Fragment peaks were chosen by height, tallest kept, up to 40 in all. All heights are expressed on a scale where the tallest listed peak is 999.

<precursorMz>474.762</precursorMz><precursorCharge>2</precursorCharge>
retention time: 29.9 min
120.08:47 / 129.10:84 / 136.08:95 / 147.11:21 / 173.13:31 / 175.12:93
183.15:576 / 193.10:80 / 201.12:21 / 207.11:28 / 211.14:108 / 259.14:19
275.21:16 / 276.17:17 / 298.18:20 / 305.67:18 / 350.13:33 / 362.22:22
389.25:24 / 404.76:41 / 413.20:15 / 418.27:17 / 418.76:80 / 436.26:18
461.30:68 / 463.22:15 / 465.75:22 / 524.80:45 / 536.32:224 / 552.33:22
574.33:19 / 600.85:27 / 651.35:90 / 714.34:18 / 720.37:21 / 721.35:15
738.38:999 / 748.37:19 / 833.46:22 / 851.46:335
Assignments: 120.08 = imm(F), 173.13 = internal-IS-CO, 175.12 = y1, 183.15 = a2, 201.12 = internal-IS, 211.14 = b2, 259.14 = y2-NH3, 276.17 = y2, 298.18 = b3, 350.13 = internal-SDF, 389.25 = y3, 413.20 = b4, 463.22 = internal-ISDF, 465.75 = prec-H2O++, 536.32 = y4, 651.35 = y5, 720.37 = y6-H2O, 721.35 = y6-NH3, 738.38 = y6, 833.46 = y7-H2O, 851.46 = y7
ID: PISDFLTR
Confidence in the match: 99%
Elemental formula: C43H69N11O13
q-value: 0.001
Protein match: Small ribosomal subunit protein uS8 (rpsH, B2UQM4)
Location: 7-14
Species: Akkermansia muciniphila
Neutral mass: 947.509 Da
Cleavage: one end was not made by the enzyme

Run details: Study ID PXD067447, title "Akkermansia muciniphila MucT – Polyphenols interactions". The sample analysed here came from Akkermansia muciniphila ATCC BAA-835. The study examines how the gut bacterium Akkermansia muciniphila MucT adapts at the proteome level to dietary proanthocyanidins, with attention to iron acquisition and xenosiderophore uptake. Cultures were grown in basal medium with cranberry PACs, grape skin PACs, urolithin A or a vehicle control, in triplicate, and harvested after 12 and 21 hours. Sample details: strain: MucT (ATCC BAA-835); material: cells; medium: basal medium; treatment: vehicle control; time: 21 h. For digestion, trypsin was used. For these measurements the instrument was Orbitrap Exploris 480 and fragmentation was done by HCD.